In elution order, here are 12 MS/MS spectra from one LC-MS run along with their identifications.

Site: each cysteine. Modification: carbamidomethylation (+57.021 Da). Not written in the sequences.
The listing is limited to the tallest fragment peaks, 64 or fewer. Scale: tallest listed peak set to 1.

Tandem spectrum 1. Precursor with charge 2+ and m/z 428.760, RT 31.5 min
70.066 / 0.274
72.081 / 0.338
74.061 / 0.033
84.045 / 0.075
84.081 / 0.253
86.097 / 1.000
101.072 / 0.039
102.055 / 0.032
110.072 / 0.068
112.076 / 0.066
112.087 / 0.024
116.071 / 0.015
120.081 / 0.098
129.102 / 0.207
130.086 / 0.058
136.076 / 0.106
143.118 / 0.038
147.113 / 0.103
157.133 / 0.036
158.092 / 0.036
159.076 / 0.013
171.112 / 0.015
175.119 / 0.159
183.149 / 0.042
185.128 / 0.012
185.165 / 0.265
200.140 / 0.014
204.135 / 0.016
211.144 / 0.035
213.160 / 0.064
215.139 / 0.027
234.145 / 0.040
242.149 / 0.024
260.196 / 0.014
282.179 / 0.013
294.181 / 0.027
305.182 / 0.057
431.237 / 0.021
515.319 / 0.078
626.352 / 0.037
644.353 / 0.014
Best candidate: LVEPLASK
Confidence: firm, 99%
Matched intensity: 78%; Observed mass: 855.505 Da
Ion assignments: 70.066 P immonium, 72.081 V immonium, 84.045 E-H2O immonium, 84.081 K-NH3 immonium, 86.097 L/I immonium, 102.055 E immonium, 129.102 y1-H2O, 130.086 y1-NH3, 147.113 y1, 157.133 internal LA-CO, 159.076 internal AS, 183.149 internal PL-CO, 185.128 internal LA, 185.165 a2, 211.144 internal PL, 213.160 b2, 234.145 y2, 282.179 internal PLA, 305.182 y3, 515.319 y5, 626.352 y6-H2O

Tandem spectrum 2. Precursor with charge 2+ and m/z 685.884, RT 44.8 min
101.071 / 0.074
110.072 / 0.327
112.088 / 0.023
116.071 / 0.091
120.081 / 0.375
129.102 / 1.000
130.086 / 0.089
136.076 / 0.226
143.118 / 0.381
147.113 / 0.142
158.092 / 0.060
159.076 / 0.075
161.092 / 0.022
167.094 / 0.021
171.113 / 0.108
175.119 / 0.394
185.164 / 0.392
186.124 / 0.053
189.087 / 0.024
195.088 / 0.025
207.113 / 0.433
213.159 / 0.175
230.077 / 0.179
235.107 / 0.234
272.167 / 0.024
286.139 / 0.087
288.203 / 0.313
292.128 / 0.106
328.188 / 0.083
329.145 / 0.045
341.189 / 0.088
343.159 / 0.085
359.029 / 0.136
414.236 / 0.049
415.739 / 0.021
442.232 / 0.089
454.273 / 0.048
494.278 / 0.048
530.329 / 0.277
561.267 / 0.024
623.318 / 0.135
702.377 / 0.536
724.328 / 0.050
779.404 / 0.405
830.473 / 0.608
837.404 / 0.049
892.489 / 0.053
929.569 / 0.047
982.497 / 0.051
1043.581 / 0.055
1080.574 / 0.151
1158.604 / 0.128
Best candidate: VLDNVKGDIELR
Confidence: firm, 99%
Matched intensity: 39%; Observed mass: 1369.753 Da
Ion assignments: 112.088 R-NH3 immonium, 158.092 y1-NH3, 175.119 y1, 185.164 a2, 213.159 b2, 286.139 internal GDI, 288.203 y2, 328.188 b3, 329.145 internal DNV, 343.159 internal LDN, 414.236 a4, 415.739 y7²⁺, 442.232 b4, 530.329 y4, 702.377 y6, 830.473 y7, 1043.581 y9, 1158.604 y10

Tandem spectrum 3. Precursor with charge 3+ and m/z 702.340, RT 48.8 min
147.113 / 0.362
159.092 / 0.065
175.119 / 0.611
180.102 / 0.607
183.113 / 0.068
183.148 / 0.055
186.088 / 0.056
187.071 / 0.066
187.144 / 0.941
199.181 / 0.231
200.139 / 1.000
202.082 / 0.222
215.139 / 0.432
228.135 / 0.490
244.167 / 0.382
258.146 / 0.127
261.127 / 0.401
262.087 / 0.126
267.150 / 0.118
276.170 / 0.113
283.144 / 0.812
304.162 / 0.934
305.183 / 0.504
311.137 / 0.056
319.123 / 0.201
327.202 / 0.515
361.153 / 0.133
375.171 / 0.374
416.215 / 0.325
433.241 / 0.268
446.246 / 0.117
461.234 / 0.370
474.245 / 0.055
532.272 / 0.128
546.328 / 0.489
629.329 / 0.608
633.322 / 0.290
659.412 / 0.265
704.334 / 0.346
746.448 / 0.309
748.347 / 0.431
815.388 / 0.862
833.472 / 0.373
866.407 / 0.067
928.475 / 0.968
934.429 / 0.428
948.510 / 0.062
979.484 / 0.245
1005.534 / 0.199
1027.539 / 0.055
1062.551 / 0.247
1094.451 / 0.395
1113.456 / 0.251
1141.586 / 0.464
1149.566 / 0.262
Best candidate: NLVANEEGESGGDSSLLQGTK
Confidence: firm, 99%
Matched intensity: 31%; Protein: Ras-related protein RABA4c (RABA4C, Q9FE79); Observed mass: 2103.998 Da
Ion assignments: 147.113 y1, 200.139 a2, 202.082 internal SGG, 228.135 b2, 305.183 y3, 327.202 b3, 416.215 y4-NH3, 433.241 y4, 546.328 y5, 659.412 y6, 746.448 y7, 833.472 y8, 948.510 y9, 1005.534 y10, 1062.551 y11, 1149.566 y12
Likely co-fragmented peptide: FYCWDTAGQEK (2+), giving 461.234 y4, 532.272 y5, 633.322 y6, 748.347 y7, 934.429 y8

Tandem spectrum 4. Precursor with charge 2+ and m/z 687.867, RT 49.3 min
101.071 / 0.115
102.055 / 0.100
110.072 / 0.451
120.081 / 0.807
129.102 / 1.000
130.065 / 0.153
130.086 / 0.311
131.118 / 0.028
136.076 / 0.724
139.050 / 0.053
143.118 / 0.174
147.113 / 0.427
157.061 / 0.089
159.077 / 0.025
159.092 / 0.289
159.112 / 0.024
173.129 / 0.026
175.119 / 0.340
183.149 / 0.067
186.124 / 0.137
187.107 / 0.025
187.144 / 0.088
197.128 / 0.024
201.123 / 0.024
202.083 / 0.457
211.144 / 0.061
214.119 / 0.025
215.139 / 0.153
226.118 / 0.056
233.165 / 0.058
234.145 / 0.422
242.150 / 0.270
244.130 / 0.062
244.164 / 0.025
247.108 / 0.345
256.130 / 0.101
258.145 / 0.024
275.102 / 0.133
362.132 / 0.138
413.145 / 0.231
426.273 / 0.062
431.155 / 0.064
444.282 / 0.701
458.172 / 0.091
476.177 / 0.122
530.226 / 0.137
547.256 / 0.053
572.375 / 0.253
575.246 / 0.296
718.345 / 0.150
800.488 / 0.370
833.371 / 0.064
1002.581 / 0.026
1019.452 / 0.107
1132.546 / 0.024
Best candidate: [-17.0265]-QYSNVLDKPLSK
Confidence: firm, 99%
Matched intensity: 60%; Protein: Trafficking protein particle complex subunit (TRAPPC5, Q9FGU1); Observed mass: 1373.719 Da
Ion assignments: 101.071 Q immonium, 129.102 y1-H2O, 130.086 y1-NH3, 136.076 Y immonium, 147.113 y1, 173.129 internal LS-CO, 183.149 internal PL-CO, 186.124 internal NV-CO, 201.123 internal LS, 202.083 internal SN, 211.144 internal PL, 214.119 internal NV, 234.145 y2, 244.130 internal DK, 247.108 a2, 275.102 b2, 362.132 b3, 426.273 y4-H2O, 444.282 y4, 458.172 b4-H2O, 476.177 b4, 572.375 y5, 575.246 b5, 800.488 y7

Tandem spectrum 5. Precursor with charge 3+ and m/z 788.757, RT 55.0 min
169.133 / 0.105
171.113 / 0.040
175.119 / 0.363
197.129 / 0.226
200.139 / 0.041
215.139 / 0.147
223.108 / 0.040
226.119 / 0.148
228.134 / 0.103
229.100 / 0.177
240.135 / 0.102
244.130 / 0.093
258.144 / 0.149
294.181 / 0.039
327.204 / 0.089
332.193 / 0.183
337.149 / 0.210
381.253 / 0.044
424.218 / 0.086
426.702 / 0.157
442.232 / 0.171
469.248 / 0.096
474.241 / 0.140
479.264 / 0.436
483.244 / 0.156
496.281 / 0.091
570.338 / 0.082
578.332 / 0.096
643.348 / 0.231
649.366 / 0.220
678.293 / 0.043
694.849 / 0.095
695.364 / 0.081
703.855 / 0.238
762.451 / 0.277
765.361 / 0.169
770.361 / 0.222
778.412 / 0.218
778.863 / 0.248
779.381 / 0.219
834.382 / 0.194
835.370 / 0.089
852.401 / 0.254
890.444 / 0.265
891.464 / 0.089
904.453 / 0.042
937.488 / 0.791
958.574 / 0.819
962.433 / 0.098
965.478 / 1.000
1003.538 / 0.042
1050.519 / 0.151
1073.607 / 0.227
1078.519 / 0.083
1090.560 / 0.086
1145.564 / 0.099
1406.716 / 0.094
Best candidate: HENRVESLPTKDPVLAVFGQK
Confidence: firm, 99%
Matched intensity: 64%; Observed mass: 2363.249 Da
Ion assignments: 169.133 internal PV-CO, 171.113 internal AV, 197.129 internal PV, 240.135 y4²⁺, 244.130 internal KD, 258.144 y2-NH3, 327.204 internal PTK, 332.193 y3, 381.253 internal PVLA, 426.702 b7²⁺, 442.232 internal PTKD, 474.241 b8-H2O²⁺, 479.264 y4, 483.244 b8²⁺, 578.332 y5, 649.366 y6, 694.849 b12-H2O²⁺, 703.855 b12²⁺, 762.451 y7, 765.361 b6, 834.382 b7-H2O, 835.370 b7-NH3, 852.401 b7, 937.488 a8, 958.574 y9, 965.478 b8, 1073.607 y10, 1145.564 b10-H2O, 1406.716 b12

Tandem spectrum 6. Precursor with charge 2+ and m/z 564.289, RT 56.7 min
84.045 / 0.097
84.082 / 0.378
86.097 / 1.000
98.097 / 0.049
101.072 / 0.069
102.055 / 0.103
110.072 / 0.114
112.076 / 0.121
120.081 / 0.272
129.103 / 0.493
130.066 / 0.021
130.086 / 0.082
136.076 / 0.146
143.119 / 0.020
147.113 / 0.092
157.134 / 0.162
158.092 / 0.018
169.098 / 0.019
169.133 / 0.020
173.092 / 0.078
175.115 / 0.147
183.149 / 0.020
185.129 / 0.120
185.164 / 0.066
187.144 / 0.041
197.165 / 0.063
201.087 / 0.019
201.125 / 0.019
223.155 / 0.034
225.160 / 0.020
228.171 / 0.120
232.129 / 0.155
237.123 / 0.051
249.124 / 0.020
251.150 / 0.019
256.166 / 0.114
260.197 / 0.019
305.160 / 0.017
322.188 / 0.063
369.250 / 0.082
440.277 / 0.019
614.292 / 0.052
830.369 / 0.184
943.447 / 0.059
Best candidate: LAISEYEFR
Confidence: firm, 98%
Matched intensity: 47%; Observed mass: 1126.563 Da
Ion assignments: 84.045 E-H2O immonium, 86.097 L/I immonium, 102.055 E immonium, 120.081 F immonium, 136.076 Y immonium, 157.134 a2, 158.092 y1-NH3, 185.129 b2, 201.125 internal IS, 305.160 y2-NH3, 322.188 y2, 614.292 y4, 830.369 y6, 943.447 y7

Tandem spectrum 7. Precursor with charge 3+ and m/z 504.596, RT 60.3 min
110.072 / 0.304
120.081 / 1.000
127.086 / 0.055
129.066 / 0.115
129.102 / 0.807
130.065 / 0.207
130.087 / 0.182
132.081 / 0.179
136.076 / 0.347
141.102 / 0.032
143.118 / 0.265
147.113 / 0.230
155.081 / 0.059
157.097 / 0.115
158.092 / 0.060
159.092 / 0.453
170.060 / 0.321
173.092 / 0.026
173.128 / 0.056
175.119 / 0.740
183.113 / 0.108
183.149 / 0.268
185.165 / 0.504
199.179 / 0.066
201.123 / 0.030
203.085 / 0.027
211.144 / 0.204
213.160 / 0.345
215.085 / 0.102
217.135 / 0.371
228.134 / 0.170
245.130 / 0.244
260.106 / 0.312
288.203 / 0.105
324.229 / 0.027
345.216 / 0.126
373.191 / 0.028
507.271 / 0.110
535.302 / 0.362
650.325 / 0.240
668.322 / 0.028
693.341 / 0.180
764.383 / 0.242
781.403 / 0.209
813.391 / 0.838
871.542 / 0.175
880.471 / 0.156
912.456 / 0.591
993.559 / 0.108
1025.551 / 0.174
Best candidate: GAVGAMLVYDMTKR
Confidence: firm, 99%
Matched intensity: 33%; Observed mass: 1510.766 Da
Ion assignments: 129.066 b2, 136.076 Y immonium, 158.092 y1-NH3, 175.119 y1, 228.134 b3, 260.106 internal GAM, 373.191 internal GAML, 535.302 y4, 650.325 y5, 813.391 y6, 912.456 y7, 1025.551 y8

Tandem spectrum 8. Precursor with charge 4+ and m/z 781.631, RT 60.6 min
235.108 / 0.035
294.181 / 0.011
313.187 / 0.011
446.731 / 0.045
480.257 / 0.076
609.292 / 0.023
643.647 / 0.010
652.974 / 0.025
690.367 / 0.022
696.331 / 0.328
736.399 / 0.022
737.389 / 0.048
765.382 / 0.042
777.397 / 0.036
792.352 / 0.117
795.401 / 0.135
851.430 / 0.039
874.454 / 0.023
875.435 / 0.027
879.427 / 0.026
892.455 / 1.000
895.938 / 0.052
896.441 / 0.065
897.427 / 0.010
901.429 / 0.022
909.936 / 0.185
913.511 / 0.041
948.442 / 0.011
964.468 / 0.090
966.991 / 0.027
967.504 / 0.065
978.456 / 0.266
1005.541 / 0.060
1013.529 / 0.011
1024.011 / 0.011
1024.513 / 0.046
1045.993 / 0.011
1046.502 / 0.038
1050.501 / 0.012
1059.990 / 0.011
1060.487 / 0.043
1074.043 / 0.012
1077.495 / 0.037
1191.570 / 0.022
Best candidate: KDQEQYWVNPNRPYHYIPVSEFASR
Confidence: good, 90%
Matched intensity: 75%; Observed mass: 3122.495 Da
Ion assignments: 446.731 y8²⁺, 480.257 y4, 696.331 y6, 765.382 internal PNRPYH, 777.397 y7-H2O, 792.352 b6, 795.401 y7, 875.435 y8-NH3, 892.455 y8, 901.429 b14-NH3²⁺, 909.936 b14²⁺, 966.991 y16²⁺, 978.456 b15²⁺, 1005.541 y9, 1024.011 y17²⁺, 1059.990 b16²⁺, 1077.495 b8

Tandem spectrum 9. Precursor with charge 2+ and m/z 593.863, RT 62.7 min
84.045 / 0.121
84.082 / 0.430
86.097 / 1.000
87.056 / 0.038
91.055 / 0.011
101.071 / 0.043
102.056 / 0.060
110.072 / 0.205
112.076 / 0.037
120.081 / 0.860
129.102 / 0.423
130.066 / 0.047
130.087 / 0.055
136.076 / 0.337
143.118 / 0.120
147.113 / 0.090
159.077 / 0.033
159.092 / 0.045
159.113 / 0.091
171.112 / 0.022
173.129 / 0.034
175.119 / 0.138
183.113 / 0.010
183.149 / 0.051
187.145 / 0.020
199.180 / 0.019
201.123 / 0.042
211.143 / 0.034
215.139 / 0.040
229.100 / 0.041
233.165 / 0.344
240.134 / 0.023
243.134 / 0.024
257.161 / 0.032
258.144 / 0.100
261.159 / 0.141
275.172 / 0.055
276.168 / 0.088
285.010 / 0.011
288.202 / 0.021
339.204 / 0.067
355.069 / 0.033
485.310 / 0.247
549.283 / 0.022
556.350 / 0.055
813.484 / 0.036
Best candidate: FLLSAVAPLQK
Confidence: firm, 99%
Matched intensity: 77%; Observed mass: 1185.711 Da
Ion assignments: 84.045 Q-NH3 immonium, 84.082 K-NH3 immonium, 86.097 L/I immonium, 101.071 Q immonium, 120.081 F immonium, 129.102 y1-H2O, 130.087 y1-NH3, 143.118 internal AV-CO, 147.113 y1, 159.077 internal SA, 171.112 internal AV, 173.129 internal LS-CO, 183.113 internal LS-H2O, 183.149 internal PL-CO, 201.123 internal LS, 211.143 internal PL, 233.165 a2, 257.161 y2-H2O, 258.144 y2-NH3, 261.159 b2, 275.172 y2, 339.204 internal PLQ, 485.310 y4, 556.350 y5, 813.484 y8

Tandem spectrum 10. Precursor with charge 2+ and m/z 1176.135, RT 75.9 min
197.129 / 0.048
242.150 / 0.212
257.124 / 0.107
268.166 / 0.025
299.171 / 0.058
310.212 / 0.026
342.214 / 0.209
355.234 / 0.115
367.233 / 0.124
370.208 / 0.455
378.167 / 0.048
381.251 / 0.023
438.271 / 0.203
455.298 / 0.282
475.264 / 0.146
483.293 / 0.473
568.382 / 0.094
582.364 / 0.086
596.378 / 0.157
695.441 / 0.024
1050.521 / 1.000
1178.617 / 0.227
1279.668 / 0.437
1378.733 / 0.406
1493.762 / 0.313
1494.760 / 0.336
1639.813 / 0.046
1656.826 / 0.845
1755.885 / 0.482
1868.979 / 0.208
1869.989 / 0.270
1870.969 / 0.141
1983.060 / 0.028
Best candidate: GALGALLVYDVTKPTTFENVSR
Confidence: firm, 99%
Matched intensity: 89%; Observed mass: 2350.255 Da
Ion assignments: 242.150 b3, 299.171 b4, 342.214 a5, 355.234 internal LGAL, 370.208 b5, 378.167 internal VYD, 455.298 a6, 475.264 y4, 483.293 b6, 568.382 a7, 596.378 b7, 695.441 b8, 1050.521 y9, 1178.617 y10, 1279.668 y11, 1378.733 y12, 1493.762 y13, 1494.760 y13 isotope, 1656.826 y14, 1755.885 y15, 1868.979 y16, 1869.989 y16 isotope

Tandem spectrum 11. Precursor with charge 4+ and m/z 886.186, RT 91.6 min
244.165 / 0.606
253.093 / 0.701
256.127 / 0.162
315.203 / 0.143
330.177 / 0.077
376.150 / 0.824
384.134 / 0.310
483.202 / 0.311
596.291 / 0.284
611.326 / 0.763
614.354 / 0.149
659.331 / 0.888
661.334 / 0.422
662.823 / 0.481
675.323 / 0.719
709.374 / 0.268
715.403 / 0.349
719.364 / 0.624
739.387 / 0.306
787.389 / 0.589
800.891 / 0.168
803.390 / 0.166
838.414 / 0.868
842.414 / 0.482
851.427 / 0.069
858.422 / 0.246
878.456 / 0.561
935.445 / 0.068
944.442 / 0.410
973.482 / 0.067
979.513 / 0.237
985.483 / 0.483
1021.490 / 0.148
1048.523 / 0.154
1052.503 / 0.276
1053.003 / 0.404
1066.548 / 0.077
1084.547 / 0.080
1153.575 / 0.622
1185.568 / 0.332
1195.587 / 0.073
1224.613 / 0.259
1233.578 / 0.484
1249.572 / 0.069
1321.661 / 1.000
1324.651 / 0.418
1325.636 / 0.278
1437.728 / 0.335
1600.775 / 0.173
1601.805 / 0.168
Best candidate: LSMESLIHHFELYTEGFSVPASSTYTAVEAPK
Confidence: firm, 99%
Matched intensity: 47%; Observed mass: 3540.715 Da
Ion assignments: 244.165 y2, 315.203 y3, 614.354 y6, 661.334 b6, 662.823 b11²⁺, 715.403 y7, 719.364 b12²⁺, 800.891 b13²⁺, 842.414 b14-H2O²⁺, 851.427 b14²⁺, 878.456 y8, 935.445 b16-H2O²⁺, 944.442 b16²⁺, 979.513 y9, 1048.523 b9, 1052.503 b18-H2O²⁺, 1053.003 y20²⁺, 1066.548 y10, 1153.575 y11, 1195.587 b10, 1224.613 y12, 1321.661 y13, 1324.651 b11, 1437.728 b12, 1600.775 b13

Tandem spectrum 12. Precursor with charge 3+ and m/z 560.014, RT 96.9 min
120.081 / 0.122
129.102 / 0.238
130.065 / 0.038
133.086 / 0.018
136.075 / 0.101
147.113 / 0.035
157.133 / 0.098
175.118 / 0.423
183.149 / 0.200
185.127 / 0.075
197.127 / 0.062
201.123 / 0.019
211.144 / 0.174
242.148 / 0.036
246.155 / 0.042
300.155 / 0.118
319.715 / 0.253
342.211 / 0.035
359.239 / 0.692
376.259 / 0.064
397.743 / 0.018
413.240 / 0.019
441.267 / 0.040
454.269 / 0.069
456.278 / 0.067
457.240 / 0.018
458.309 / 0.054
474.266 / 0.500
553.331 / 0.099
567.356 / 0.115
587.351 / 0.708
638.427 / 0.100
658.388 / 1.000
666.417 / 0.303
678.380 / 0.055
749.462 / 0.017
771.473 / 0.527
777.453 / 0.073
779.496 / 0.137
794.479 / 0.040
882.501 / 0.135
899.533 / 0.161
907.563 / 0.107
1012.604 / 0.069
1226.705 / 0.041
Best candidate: LPIKDVIQLALDLAR
Confidence: firm, 99%
Matched intensity: 83%; Observed mass: 1677.020 Da
Ion assignments: 157.133 internal LA-CO, 175.118 y1, 183.149 a2, 185.127 internal LA, 211.144 b2, 242.148 internal IQ, 246.155 y2, 300.155 internal ALD, 342.211 y3-NH3, 359.239 y3, 413.240 internal LALD, 441.267 y8-H2O²⁺, 454.269 internal PIKD, 456.278 internal IKDV, 457.240 y4-NH3, 474.266 y4, 553.331 internal PIKDV, 567.356 b5, 587.351 y5, 638.427 a6, 658.388 y6, 666.417 b6, 771.473 y7, 779.496 b7, 882.501 y8-NH3, 899.533 y8, 907.563 b8, 1012.604 y9, 1226.705 y11

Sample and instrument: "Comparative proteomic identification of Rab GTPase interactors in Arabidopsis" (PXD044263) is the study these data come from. Sample: Arabidopsis thaliana. Sample conditions: strain: Col-0; material: roots; treatment: naphthyl acetic acid; dose: 5 µM; time: 3 days after treatment (17 days growth); medium: 0.3x Murashige and Skoog, 1% sucrose, liquid; extract: anti-GFP co-immunoprecipitation of crosslinked microsomes. Peptides were produced with trypsin as the protease. Note that the instrument was Q Exactive.